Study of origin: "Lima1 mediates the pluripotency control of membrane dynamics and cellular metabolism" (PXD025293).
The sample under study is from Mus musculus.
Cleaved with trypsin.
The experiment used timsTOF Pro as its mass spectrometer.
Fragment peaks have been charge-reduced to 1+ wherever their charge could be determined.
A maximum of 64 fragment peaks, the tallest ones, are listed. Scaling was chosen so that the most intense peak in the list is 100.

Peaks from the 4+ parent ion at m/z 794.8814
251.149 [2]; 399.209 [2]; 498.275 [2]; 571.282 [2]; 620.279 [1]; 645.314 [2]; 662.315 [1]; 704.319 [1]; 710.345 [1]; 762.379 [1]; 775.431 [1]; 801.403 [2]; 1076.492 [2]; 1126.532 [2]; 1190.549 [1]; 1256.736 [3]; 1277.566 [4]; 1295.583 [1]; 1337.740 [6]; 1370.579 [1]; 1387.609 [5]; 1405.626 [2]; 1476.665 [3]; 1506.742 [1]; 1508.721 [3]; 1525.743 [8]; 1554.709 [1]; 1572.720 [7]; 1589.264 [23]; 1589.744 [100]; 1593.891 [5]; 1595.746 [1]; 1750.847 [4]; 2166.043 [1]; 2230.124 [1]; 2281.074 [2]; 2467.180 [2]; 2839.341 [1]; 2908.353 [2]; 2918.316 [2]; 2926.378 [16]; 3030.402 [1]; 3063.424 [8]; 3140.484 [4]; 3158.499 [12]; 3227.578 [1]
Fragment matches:
251.149  b2
710.345  b7
775.431  y8
1295.583  b13-H2O
1750.847  y16
2166.043  y20
2281.074  y21
2467.180  y23
2839.341  y27
2908.353  y28-H2O
2926.378  y28
3030.402  b29
3063.424  y29
Peptide call: LHSDSGISVDSQSLHDQQTHTQTASGQALK (confidence 90%)
Modified residues: none; Calculated monoisotopic mass: 3175.5130 Da; Mass error: -5.2 ppm; Intensity explained: 17%; Bond coverage: 9 of 29; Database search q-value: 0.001